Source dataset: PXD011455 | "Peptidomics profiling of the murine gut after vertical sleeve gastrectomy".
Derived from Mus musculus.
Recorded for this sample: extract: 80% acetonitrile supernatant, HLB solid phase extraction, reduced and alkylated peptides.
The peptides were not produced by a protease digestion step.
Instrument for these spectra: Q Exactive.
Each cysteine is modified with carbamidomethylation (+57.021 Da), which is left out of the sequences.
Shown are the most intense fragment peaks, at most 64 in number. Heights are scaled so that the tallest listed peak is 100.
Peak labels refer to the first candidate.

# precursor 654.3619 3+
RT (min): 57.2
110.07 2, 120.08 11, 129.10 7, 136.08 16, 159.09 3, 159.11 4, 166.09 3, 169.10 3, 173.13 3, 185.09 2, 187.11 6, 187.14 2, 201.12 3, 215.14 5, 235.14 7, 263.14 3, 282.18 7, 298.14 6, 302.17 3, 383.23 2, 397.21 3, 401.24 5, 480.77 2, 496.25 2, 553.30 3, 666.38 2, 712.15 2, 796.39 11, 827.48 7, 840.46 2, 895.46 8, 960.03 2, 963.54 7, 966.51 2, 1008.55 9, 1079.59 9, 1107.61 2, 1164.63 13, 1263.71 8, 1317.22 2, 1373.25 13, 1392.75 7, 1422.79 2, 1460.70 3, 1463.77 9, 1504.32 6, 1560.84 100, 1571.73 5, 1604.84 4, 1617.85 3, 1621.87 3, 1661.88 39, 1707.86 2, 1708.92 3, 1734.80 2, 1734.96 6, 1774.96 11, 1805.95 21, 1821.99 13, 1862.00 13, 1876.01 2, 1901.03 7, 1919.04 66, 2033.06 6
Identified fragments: y1 166.09; y4 496.25; y7 796.39; y8 895.46; y9 1008.55; y10 1107.61; y11 1164.63; y12 1263.71; y13 1392.75; y14 1463.77; y15 1560.84; y16 1661.88; y17 1774.96; y18 1862.00; b2 187.11; b4 401.24; b2-18 169.10; b3-18 282.18; b4-18 383.23; a2 159.11; internal SI-28 173.13; internal IT-28 187.14; internal SI 201.12; internal IT 215.14; internal PAE 298.14; internal SIT 302.17; internal PAEV 397.21; internal PAEVGV 553.30; imm F 120.08
Candidate peptides:
#1 VSITPAEVGVLVGKDRSSF (almost certain)
Modified residues: none; Monoisotopic mass: 1960.0629 Da; Precursor error: +0.5 ppm; Share of listed intensity explained: 55%; Protein's organism: Mus musculus; Precursor neutral mass: 1960.064 Da; Stretches of unproven order: G13-D15, R16-S18